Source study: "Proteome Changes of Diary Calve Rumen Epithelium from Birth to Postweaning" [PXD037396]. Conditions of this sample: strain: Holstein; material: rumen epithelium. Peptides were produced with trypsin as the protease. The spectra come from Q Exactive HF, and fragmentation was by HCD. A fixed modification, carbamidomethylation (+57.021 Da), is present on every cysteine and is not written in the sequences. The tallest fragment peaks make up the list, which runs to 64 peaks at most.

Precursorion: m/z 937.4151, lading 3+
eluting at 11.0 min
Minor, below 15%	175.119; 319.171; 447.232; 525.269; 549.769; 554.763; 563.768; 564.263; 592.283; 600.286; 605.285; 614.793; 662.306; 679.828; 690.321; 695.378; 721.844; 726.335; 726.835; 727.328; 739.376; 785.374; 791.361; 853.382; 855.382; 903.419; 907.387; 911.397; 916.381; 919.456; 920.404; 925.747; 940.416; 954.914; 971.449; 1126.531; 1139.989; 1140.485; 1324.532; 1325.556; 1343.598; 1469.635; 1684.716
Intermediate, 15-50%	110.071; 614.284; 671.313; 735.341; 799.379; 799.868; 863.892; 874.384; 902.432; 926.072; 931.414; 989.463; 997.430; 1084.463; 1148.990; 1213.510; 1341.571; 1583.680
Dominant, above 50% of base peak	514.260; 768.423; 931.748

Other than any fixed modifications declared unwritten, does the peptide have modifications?
No.

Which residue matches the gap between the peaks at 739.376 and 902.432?
The separation is 163.056, consistent with tyrosine (Y) at residue mass 163.063.

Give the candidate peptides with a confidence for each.
LREDPQYSHTNQQESGSYNEQSGR (confidence 99%)

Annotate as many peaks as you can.
110.071 imm H; 175.119 y1; 319.171 y3; 447.232 y4; 514.260 b4; 554.763 b9-H2O++; 563.768 b9++; 605.285 b10-H2O++; 614.284 b10++; 662.306 b11-H2O++; 671.313 b11++; 690.321 y6; 726.335 b12-H2O++; 726.835 b12-NH3++; 735.341 b12++; 739.376 b6; 799.379 b13++; 853.382 y7; 855.382 b14-NH3++; 863.892 b14++; 902.432 b7; 911.397 y16++; 931.414 p-H2O+++; 931.748 p-NH3+++; 940.416 y8; 954.914 y17++; 971.449 b8-H2O; 989.463 b8; 997.430 y9; 1084.463 y10; 1126.531 b9; 1139.989 y20-H2O++; 1140.485 y20-NH3++; 1148.990 y20++; 1213.510 y11; 1324.532 y12-NH3; 1341.571 y12; 1469.635 y13; 1583.680 y14; 1684.716 y15

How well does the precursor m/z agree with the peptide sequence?
Error in ppm: -1.9 (calculated m/z 937.4169).

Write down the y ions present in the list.
y1, y3, y4, y6, y7, y8, y9, y10, y11, y12, y13, y14, y15, y16, y17 and y20.

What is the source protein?
Repetin (RPTN, A0A3Q1M4I0), residues 246 to 269.

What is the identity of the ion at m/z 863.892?
Assignment for m/z 863.892: b14++, i.e. the first 14 residues (LREDPQYSHTNQQE), charge 2+.